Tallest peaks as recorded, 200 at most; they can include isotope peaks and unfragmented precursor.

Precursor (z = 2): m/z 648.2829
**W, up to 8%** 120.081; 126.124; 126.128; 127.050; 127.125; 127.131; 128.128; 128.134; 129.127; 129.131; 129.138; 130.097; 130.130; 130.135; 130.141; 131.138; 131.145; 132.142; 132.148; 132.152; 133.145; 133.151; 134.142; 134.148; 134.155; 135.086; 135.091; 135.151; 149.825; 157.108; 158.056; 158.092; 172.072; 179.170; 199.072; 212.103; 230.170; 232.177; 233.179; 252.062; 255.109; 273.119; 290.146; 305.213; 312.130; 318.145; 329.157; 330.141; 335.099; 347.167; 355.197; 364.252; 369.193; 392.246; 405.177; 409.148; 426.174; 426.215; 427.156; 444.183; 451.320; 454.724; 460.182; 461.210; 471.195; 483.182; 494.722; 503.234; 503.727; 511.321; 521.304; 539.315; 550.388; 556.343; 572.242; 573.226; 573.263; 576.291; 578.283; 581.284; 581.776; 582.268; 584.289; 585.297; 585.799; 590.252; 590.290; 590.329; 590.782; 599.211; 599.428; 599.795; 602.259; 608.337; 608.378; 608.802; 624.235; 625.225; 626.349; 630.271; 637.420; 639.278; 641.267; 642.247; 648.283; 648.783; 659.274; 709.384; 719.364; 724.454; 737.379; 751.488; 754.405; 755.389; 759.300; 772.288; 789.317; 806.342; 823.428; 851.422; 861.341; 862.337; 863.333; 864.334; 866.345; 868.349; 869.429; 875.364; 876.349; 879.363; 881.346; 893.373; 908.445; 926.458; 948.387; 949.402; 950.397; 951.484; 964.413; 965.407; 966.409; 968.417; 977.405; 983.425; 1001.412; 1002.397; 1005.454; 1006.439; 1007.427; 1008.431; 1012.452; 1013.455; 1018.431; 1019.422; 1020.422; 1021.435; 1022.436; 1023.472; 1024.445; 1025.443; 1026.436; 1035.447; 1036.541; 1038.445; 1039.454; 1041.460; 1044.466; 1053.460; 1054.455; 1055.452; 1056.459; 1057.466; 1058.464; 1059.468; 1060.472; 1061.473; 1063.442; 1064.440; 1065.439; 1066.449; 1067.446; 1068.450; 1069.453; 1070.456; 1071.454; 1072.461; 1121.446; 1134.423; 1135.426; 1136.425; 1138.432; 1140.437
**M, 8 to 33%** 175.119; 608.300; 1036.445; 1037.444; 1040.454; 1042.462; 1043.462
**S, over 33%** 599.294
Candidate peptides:
1) [TMTpro]-SFS[Phospho]ENGDR, probability 99%
Calculated mass: 1294.5516 Da | Error: -0.2 ppm | Explained intensity: 64% | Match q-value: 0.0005 | Species: Homo sapiens | Order not fixed by the main ion series: none
Marked peaks:
| m/z | ion |
|---|---|
| 175.119 | y1 |
| 290.146 | y2 |
| 347.167 | y3 |
| 461.210 | y4 |
| 590.252 | y5 |
| 392.246 | b1 |
| 539.315 | b2 |
| 949.402 | b5 |
| 1121.446 | b7 |
| 157.108 | y1-H2O |
| 158.092 | y1-NH3 |
| 273.119 | y2-NH3 |
| 329.157 | y3-H2O |
| 330.141 | y3-NH3 |
| 444.183 | y4-NH3 |
| 572.242 | y5-H2O |
| 573.226 | y5-NH3 |
| 659.274 | y6-H3PO4 |
| 806.342 | y7-H3PO4 |
| 521.304 | b2-H2O |
| 608.337 | b3-H3PO4 |
| 737.379 | b4-H3PO4 |
| 851.422 | b5-H3PO4 |
| 908.445 | b6-H3PO4 |
| 1023.472 | b7-H3PO4 |
| 364.252 | a1 |
| 511.321 | a2 |
| 599.294 | precursor-H3PO4++ |
| 639.278 | precursor-H2O++ |
| 648.283 | precursor++ |
| 172.072 | internal NG |
| 120.081 | Imm-F |
| 305.213 | whole tag |
| 126.124 | tag reporter |
| 126.128 | tag reporter |
| 127.125 | tag reporter |
| 127.131 | tag reporter |
| 128.128 | tag reporter |
| 128.134 | tag reporter |
| 129.127 | tag reporter |
| 129.131 | tag reporter |
| 129.138 | tag reporter |
| 130.130 | tag reporter |
| 130.135 | tag reporter |
| 130.141 | tag reporter |
| 131.138 | tag reporter |
| 131.145 | tag reporter |
| 132.142 | tag reporter |
| 132.148 | tag reporter |
| 132.152 | tag reporter |
| 133.145 | tag reporter |
| 133.151 | tag reporter |
| 134.142 | tag reporter |
| 134.148 | tag reporter |
| 134.155 | tag reporter |
| 135.151 | tag reporter |
| 599.795 | precursor-H3PO4++ isotope |
| 648.783 | precursor++ isotope |

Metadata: The sample comes from Homo sapiens. The enzyme used for digestion was trypsin. Precursors were fragmented using HCD; instrument: Orbitrap Ascend.